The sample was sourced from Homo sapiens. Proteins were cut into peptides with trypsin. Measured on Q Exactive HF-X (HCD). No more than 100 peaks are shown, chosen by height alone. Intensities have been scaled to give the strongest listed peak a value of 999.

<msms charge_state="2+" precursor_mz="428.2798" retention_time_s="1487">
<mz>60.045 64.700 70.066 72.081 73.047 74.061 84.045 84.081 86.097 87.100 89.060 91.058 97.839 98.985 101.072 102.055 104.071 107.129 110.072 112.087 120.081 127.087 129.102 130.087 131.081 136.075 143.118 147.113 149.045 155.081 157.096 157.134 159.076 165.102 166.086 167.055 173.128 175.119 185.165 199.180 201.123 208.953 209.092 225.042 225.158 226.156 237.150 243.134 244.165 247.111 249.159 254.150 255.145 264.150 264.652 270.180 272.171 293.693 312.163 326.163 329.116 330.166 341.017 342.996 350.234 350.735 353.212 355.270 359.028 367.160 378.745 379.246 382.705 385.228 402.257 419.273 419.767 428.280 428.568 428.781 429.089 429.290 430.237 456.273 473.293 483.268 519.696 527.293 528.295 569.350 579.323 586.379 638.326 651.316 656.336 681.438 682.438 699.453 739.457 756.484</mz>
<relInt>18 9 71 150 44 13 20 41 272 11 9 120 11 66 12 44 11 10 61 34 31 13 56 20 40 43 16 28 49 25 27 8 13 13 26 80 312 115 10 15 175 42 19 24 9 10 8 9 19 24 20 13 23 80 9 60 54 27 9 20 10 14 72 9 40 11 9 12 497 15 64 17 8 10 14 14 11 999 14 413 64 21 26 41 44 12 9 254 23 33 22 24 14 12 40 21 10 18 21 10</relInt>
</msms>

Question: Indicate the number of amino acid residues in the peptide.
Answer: 8 amino acid residues.

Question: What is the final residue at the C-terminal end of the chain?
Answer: The residue is arginine (R).

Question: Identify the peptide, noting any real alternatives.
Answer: VGLIAARR (99%)

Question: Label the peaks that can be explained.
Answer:
175.119  y(1)
402.257  y(3)
473.293  y(4)
237.150  y(4) 2+
586.379  y(5)
293.693  y(5) 2+
350.234  y(6) 2+
756.484  y(7)
378.745  y(7) 2+
157.096  b(2)
270.180  b(3)
681.438  b(7)
385.228  y(3)-NH3
569.350  y(5)-NH3
739.457  y(7)-NH3
129.102  a(2)
419.273  prec-H2O 2+
419.767  prec-NH3 2+
428.280  prec 2+
72.081  imm. V
86.097  imm. L/I
112.087  imm. R-NH3
87.100  imm. L/I isotope
350.735  y(6) 2+ isotope
379.246  y(7) 2+ isotope
428.781  prec 2+ isotope
682.438  b(7) isotope
Likely co-fragmented peptide: SLEPGTPR (2+), giving b(2) 201.123, y(2) 272.171, b(3) 330.166, y(4) 430.237, y(5) 527.293, y(6) 656.336